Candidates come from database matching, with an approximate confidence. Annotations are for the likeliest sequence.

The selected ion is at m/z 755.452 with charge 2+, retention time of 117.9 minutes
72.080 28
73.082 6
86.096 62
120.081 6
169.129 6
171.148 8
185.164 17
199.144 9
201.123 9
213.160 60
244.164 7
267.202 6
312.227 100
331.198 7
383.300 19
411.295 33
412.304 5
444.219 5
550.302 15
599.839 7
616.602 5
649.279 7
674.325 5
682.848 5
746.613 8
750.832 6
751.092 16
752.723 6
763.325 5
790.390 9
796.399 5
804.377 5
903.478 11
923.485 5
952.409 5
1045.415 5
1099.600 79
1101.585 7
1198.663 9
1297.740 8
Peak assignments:
* 790.390 = y(6)
* 903.478 = y(7)
* 1099.600 = y(9)
* 550.302 = y(9)^2
* 1198.663 = y(10)
* 599.839 = y(10)^2
* 1297.740 = y(11)
* 213.160 = b(2)
* 312.227 = b(3)
* 411.295 = b(4)
* 185.164 = a(2)
* 383.300 = a(4)
* 171.148 = int. VV-CO
* 199.144 = int. VV
* 72.080 = V immonium
* 86.096 = L/I immonium
* 73.082 = V immonium M+1
Plausible peptides: {"LVVVPVLAWTAWR": "90%"}
Modifications: none | Molecular formula: C75H116N18O15 | Share of listed intensity explained: 77% | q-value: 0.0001 | Organism: Haloferax mediterranei | Measured neutral mass: 1508.889 Da | Order not fixed by the main ion series: L1-V2, P5-V6, A8-R13

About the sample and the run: Species sampled: Haloferax mediterranei ATCC 33500. Recorded for this sample: strain: R-4 (ATCC 33500); material: membrane fraction (detergent micelles); genotype: wild type; treatment: anaerobic with 50 mM nitrate (denitrifying); time: 6 days anaerobic incubation; medium: 20% salt water with 0.5% yeast extract; extract: Triton X-100 solubilised membrane proteins; method: reversed-phase peptide LC, positive ESI QTOF, Auto MS/MS. Proteolysis was carried out with trypsin. Note that fragmentation was by CID.